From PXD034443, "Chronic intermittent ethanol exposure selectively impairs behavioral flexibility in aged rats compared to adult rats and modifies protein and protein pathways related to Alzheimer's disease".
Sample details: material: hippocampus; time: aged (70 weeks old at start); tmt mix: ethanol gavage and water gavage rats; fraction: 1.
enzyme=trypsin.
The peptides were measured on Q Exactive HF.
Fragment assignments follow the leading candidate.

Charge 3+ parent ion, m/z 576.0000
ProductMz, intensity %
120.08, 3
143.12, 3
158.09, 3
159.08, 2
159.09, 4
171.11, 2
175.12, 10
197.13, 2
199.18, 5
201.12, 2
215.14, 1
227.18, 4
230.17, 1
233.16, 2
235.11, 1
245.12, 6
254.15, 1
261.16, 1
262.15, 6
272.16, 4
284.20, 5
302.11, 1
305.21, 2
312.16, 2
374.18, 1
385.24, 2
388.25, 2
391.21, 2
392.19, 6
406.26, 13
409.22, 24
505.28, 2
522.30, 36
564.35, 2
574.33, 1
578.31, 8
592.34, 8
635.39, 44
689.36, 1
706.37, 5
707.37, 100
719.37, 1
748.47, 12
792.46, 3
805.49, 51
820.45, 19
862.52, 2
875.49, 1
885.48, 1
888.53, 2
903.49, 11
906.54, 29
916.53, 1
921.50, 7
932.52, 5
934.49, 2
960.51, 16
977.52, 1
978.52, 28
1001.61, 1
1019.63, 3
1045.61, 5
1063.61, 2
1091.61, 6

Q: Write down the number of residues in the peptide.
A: 12 residues in total.

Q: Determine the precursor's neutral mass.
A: 1724.978 Da, found by subtracting 1.00728 from the m/z and multiplying the difference by 3.

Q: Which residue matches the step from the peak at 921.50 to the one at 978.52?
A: Taking the difference yields 57.02, in agreement with glycine (G), residue mass 57.02.

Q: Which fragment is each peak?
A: y1 +R = 175.12, y2 +S = 262.15, y3 +F = 409.22, y4 +L = 522.30, y5 +L = 635.39, y6 +L = 748.47, y7 +G = 805.49, y8 +T = 906.54, y9 +L = 1019.63, b1 +[TMTpro]-T = 406.26, b2 +W = 592.34, b3 +D = 707.37, b4 +L = 820.45, b5 +T = 921.50, b6 +G = 978.52, b7 +L = 1091.61, y1-NH3 = 158.09, y2-NH3 = 245.12, y3-H2O = 391.21, y3-NH3 = 392.19, y4-NH3 = 505.28, y8-H2O = 888.53, y9-H2O = 1001.61, b2-H2O = 574.33, b3-H2O = 689.36, b5-H2O = 903.49, b6-H2O = 960.51, a2 = 564.35, a4 = 792.46, a7 = 1063.61, GL-CO internal = 143.12, TG internal = 159.08, GL internal = 171.11, LT-H2O internal = 197.13, LL-CO internal = 199.18, LT internal = 215.14, LL internal = 227.18, LF-CO internal = 233.16, FS internal = 235.11, LTG-H2O internal = 254.15, LF internal = 261.16, LTG internal = 272.16, GLL internal = 284.20, WD internal = 302.11, LTGL internal = 385.24, F immonium = 120.08, W immonium = 159.09, intact tag = 305.21

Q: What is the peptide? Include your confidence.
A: [TMTpro]-TWDLTGLLLFSR
Posterior probability: 99%

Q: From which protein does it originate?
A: Contactin-associated protein 1 (Cntnap1, P97846), residues 392 to 403.